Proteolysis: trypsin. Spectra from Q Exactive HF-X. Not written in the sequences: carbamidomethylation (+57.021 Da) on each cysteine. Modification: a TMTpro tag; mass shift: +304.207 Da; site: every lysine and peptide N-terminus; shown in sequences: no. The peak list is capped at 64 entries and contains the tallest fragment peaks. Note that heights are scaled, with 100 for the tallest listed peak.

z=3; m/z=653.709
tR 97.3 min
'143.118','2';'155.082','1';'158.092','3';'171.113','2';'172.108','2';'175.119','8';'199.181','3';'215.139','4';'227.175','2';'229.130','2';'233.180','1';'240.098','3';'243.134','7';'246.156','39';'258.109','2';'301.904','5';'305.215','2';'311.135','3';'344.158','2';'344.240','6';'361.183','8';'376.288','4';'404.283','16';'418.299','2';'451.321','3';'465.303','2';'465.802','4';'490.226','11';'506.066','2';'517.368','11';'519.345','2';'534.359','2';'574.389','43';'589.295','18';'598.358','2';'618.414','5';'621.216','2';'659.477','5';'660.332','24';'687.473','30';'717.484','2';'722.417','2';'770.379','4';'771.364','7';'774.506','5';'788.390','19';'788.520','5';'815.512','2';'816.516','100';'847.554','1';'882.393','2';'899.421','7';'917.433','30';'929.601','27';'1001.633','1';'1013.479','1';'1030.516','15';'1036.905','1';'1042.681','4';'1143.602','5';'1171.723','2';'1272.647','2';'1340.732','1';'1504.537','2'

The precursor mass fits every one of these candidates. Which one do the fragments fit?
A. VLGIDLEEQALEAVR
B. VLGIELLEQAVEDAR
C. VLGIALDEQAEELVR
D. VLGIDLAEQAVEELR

Option B. The b and y ion matches total 6 for A, 19 for B, 6 for C and 6 for D.

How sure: 99%
Ions assigned: {"816.516": "b5", "574.389": "b3", "246.156": "y2", "687.473": "b4", "917.433": "y8", "929.601": "b6", "660.332": "y6", "788.390": "y7", "589.295": "y5", "404.283": "b1", "1030.516": "y9", "517.368": "b2", "490.226": "y4", "361.183": "y3", "175.119": "y1", "771.364": "y7-NH3", "899.421": "y8-H2O", "243.134": "internal IE", "788.520": "a5", "1143.602": "y10", "659.477": "a4", "770.379": "y7-H2O", "215.139": "internal IE-CO", "1042.681": "b7", "376.288": "a1", "240.098": "internal EQ-H2O", "158.092": "y1-NH3", "199.181": "internal LL-CO", "305.215": "whole tag", "143.118": "internal LG-CO", "258.109": "internal EQ", "171.113": "internal LG", "344.158": "y3-NH3", "229.130": "y2-NH3", "227.175": "internal LL", "1171.723": "b8", "1272.647": "y11"}